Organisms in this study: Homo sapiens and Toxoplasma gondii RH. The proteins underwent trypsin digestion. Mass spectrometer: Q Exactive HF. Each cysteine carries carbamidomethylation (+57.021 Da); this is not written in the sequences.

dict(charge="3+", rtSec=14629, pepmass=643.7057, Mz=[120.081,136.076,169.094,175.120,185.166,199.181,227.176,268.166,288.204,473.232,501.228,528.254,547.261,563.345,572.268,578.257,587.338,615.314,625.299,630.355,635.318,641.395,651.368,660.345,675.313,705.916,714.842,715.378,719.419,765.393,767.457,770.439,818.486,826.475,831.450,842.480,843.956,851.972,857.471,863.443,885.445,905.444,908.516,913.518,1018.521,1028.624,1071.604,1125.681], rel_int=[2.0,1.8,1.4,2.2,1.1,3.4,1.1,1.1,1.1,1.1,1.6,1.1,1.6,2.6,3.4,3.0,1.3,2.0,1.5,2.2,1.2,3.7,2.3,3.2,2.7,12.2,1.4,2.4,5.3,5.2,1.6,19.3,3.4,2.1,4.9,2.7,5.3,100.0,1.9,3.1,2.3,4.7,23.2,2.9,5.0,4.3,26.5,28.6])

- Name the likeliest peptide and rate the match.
  LLYEERPPLVGNLLFR
Estimated confidence: 0.99

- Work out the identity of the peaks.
  120.081 -> imm. F, 136.076 -> imm. Y, 175.120 -> y_1, 199.181 -> a_2, 227.176 -> b_2, 563.345 -> y_10^2, 578.257 -> int. YEER, 641.395 -> y_11^2, 705.916 -> y_12^2, 719.419 -> y_6, 770.439 -> y_13^2, 818.486 -> y_7, 851.972 -> y_14^2, 908.516 -> y_15^2, 1028.624 -> y_9, 1125.681 -> y_10

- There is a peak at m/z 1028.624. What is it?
  m/z 1028.624 is assigned as y_9, that is, the last 9 residues (PLVGNLLFR), charge 1+.

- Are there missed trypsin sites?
  Count: 0.